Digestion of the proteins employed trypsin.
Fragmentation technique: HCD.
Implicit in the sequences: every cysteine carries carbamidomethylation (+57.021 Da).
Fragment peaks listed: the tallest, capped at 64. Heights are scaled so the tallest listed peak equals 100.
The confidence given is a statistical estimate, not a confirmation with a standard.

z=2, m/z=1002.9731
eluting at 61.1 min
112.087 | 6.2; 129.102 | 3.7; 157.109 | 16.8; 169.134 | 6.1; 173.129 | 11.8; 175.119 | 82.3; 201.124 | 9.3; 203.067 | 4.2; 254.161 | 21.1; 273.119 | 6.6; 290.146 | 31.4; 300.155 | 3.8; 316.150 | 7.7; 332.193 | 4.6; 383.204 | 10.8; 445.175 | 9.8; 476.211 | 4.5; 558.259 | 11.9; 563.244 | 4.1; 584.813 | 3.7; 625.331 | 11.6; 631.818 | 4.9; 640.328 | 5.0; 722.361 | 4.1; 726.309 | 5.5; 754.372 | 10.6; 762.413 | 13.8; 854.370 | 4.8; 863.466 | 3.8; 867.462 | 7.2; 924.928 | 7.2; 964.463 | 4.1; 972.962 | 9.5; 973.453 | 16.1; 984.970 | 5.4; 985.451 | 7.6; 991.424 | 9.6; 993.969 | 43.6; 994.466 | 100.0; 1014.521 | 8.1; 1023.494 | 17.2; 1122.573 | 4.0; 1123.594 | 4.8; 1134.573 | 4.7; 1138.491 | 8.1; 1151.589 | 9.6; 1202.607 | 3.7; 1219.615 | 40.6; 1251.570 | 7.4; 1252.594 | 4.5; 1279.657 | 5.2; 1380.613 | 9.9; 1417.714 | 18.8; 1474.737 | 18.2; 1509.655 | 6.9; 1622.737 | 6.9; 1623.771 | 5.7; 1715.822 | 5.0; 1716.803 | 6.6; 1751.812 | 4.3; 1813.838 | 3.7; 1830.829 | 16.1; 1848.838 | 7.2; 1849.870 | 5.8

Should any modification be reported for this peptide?
No.

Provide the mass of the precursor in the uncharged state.
From (m/z − 1.00728) × 2 we get 2003.932 Da.

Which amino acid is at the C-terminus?
R (arginine).

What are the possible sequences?
RPELEEIFHQYSGEDR
Estimated confidence: 0.99
Runners-up: none

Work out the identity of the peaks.
imm. R-NH3 at 112.09, y1-H2O at 157.11, y1 at 175.12, b2 at 254.16, y2-NH3 at 273.12, y2 at 290.15, b3 at 383.20, y4 at 476.21, y5 at 563.24, b5 at 625.33, b10-NH3++ at 631.82, b10++ at 640.33, y6 at 726.31, b6 at 754.37, y7 at 854.37, b7 at 867.46, y15++ at 924.93, y8 at 991.42, p-H2O++ at 993.97, p-NH3++ at 994.47, b8 at 1014.52, a9 at 1123.59, b9-NH3 at 1134.57, y9 at 1138.49, b9 at 1151.59, y10 at 1251.57, b10 at 1279.66, y11 at 1380.61, y12 at 1509.66, y13 at 1622.74, b14 at 1715.82, y14 at 1751.81, b15 at 1830.83, y15 at 1848.84

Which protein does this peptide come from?
1-phosphatidylinositol 4,5-bisphosphate phosphodiesterase delta-3 (PLCD3, Q8N3E9), residues 253 to 268.

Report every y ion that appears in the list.
y1, y2, y4, y5, y6, y7, y8, y9, y10, y11, y12, y13, y14 and y15.